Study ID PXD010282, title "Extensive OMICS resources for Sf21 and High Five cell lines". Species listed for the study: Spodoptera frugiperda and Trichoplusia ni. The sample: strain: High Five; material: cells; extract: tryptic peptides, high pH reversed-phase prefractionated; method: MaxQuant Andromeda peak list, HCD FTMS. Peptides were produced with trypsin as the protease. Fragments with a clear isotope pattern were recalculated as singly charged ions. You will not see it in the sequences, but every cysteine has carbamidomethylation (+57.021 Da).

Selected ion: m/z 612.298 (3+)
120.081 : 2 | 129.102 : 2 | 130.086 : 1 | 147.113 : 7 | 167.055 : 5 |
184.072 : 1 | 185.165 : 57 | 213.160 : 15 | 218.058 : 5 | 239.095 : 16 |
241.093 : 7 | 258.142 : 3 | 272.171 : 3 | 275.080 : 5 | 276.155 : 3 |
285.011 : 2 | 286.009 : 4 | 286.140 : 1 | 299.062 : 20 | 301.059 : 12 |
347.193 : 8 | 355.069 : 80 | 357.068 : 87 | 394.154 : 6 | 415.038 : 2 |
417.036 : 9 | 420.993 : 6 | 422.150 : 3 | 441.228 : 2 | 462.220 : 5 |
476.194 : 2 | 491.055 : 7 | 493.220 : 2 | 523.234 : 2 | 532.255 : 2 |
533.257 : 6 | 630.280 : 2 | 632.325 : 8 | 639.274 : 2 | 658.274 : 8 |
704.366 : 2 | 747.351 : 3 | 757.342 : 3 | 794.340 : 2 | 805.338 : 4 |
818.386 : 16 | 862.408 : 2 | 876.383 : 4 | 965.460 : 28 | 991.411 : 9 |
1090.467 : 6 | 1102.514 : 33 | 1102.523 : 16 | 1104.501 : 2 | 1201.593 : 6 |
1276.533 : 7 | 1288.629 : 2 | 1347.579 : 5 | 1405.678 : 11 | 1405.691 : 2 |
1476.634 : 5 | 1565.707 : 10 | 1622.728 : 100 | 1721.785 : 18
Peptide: LVGCGFVHFADVADAEK (secure)
Modified residues: only the fixed ones | Formula: C82H123N21O25S | Calculated monoisotopic mass: 1833.8720 Da | Protein match: RNA-binding protein 28 (LOC113500134, A0A7E5W7H9) | Residues: 64-80 | Taxon: Trichoplusia ni
Peaks accounted for: 147.113 (y1+) | 276.155 (y2+) | 347.193 (y3+) | 462.220 (y4+) | 533.257 (y5+) | 632.325 (y6+) | 747.351 (y7+) | 818.386 (y8+) | 965.460 (y9+) | 1102.514 (y10+) | 1201.593 (y11+) | 1405.678 (y13+) | 1565.707 (y14+) | 1622.728 (y15+) | 1721.785 (y16+) | 213.160 (b2+) | 129.102 (y1-H2O+) | 130.086 (y1-NH3+) | 258.142 (y2-H2O+) | 185.165 (a2+) | 218.058 (int(GC)) | 275.080 (int(GCG)) | 286.140 (int(ADV)) | 422.150 (int(GCGF)) | 120.081 (imm(F))